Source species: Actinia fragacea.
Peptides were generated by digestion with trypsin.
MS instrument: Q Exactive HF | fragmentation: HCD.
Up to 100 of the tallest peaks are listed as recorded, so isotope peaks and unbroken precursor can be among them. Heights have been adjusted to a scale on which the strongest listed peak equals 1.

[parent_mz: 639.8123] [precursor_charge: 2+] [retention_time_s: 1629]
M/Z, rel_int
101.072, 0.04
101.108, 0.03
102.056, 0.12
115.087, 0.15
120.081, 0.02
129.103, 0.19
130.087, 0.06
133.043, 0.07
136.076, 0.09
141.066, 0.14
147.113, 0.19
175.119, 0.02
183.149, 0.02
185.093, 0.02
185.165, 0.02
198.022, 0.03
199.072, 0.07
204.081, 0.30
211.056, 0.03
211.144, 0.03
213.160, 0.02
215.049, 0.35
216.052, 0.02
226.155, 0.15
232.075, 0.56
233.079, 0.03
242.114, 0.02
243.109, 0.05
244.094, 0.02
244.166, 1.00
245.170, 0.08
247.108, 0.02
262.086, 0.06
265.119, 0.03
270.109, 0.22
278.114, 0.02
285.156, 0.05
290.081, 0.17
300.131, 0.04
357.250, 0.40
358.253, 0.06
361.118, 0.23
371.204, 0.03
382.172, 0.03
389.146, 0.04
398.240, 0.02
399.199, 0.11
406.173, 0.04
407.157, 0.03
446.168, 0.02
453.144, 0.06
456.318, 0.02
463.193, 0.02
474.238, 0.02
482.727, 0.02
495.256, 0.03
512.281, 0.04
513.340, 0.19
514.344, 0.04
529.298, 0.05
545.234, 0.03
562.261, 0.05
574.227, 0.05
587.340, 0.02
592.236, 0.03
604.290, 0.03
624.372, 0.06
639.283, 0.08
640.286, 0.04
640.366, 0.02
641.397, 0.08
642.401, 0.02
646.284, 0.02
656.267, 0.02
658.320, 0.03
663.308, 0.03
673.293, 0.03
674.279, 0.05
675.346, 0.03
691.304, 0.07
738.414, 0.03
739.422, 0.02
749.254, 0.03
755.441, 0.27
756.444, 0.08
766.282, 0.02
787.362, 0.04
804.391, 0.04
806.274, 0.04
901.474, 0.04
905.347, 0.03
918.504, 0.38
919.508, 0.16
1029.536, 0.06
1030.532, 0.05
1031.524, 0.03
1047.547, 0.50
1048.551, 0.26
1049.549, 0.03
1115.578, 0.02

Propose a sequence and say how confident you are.
AC(cam)EYNQGVLPK, 99%

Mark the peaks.
147.113 is y1; 244.166 is y2; 357.250 is y3; 456.318 is y4; 513.340 is y5; 755.441 is y7; 918.504 is y8; 1047.547 is y9; 604.290 is y10++; 232.075 is b2; 361.118 is b3; 766.282 is b6; 129.103 is y1-H2O; 130.087 is y1-NH3; 226.155 is y2-H2O; 624.372 is y6-NH3; 738.414 is y7-NH3; 901.474 is y8-NH3; 1029.536 is y9-H2O; 749.254 is b6-NH3; 806.274 is b7-NH3; 905.347 is b8-NH3; 204.081 is a2; 183.149 is internal LP-CO; 185.165 is internal VL-CO; 211.144 is internal LP; 213.160 is internal VL; 243.109 is internal NQ; 262.086 is internal C(cam)E-CO; 278.114 is internal YN; 285.156 is internal QGV; 290.081 is internal C(cam)E; 300.131 is internal NQG; 389.146 is internal EYN-H2O; 398.240 is internal QGVL; 399.199 is internal NQGV; 406.173 is internal YNQ; 407.157 is internal EYN; 453.144 is internal C(cam)EY; 463.193 is internal YNQG; 101.072 is immonium Q; 101.108 is immonium K; 102.056 is immonium E; 133.043 is immonium C(cam); 136.076 is immonium Y; 233.079 is b2 M+1; 245.170 is y2 M+1; 358.253 is y3 M+1; 514.344 is y5 M+1; 739.422 is y7-NH3 M+1; 756.444 is y7 M+1; 919.508 is y8 M+1; 1030.532 is y9-H2O M+1; 1048.551 is y9 M+1; 1049.549 is y9 M+2